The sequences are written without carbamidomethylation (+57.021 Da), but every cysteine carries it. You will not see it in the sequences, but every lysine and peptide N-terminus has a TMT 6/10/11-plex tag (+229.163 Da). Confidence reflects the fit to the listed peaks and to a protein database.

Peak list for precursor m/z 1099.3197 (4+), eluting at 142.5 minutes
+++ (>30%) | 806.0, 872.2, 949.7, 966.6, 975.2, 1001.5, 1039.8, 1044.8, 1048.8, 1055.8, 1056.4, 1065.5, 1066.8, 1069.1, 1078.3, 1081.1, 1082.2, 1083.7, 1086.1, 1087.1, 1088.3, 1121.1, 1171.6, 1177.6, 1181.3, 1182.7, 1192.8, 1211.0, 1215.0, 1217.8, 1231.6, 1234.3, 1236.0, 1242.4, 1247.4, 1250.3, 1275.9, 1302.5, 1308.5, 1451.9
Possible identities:
* KEM[Oxidation]AQYASNITSVLCQFPSQQIANILDSHAATLNR, probability 90%
Chemical formula: C184[13C]8H311N51[15N]2O60S2
Calculated mass: 4393.2564 Da
Precursor error: -1.5 ppm
Share of listed intensity explained: 17%
Backbone bonds with an ion: 6 of 34
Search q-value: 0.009
Measured neutral mass: 4393.250 Da
What each peak is: {"1192.8": "y21++", "975.2": "y18++", "1048.8": "y19++", "1086.1": "b15++", "949.7": "b13++", "806.0": "b10++"}

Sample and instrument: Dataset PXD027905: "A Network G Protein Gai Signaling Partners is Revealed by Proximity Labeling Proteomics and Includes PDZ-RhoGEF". Material from Homo sapiens was analysed. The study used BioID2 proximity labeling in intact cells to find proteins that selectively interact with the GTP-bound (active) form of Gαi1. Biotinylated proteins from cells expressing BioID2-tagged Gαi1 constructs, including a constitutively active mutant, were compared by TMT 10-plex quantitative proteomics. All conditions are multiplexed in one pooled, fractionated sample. Digest: trypsin. For these measurements the instrument was Orbitrap Fusion and fragmentation was done by CID. MS2 resolution: low (0.5 m/z tolerance).